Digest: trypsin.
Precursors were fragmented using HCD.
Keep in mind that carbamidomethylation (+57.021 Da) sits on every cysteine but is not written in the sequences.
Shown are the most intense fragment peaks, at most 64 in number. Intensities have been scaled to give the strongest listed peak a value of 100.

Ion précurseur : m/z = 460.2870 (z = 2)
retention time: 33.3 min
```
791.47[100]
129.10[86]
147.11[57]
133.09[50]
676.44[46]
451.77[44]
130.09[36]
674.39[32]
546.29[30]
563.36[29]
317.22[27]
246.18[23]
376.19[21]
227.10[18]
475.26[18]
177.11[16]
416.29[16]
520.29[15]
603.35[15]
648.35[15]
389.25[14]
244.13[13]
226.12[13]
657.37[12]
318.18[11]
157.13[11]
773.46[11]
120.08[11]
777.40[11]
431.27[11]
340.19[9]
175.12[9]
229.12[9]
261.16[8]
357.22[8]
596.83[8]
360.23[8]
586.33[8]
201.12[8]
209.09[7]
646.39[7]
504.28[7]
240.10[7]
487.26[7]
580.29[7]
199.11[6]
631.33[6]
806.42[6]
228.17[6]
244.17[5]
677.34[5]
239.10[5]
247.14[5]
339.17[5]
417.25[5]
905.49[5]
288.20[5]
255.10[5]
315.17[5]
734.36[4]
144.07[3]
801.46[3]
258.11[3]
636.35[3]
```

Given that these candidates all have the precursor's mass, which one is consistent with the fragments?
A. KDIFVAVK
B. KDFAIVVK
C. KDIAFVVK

KDIFVAVK, option A. The matched b and y ions number 13 for A, 7 for B and 9 for C.

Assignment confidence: very strong
Peak identities: y1+ = 147.11, y2+ = 246.18, y3+ = 317.22, y4+ = 416.29, y5+ = 563.36, y6+ = 676.44, y7+ = 791.47, b2+ = 244.13, b3+ = 357.22, b4+ = 504.28, b5+ = 603.35, b6+ = 674.39, b7+ = 773.46, y1-H2O+ = 129.10, y1-NH3+ = 130.09, y2-H2O+ = 228.17, b2-H2O+ = 226.12, b2-NH3+ = 227.10, b3-NH3+ = 340.19, b4-NH3+ = 487.26, b5-NH3+ = 586.33, b6-NH3+ = 657.37, a6+ = 646.39, p-NH3++ = 451.77, DI-CO internal = 201.12, DI internal = 229.12, FV internal = 247.14, IF internal = 261.16, FVA internal = 318.18, IFV internal = 360.23, DIF internal = 376.19, FVAV internal = 417.25, IFVA internal = 431.27, DIFV internal = 475.26, imm F = 120.08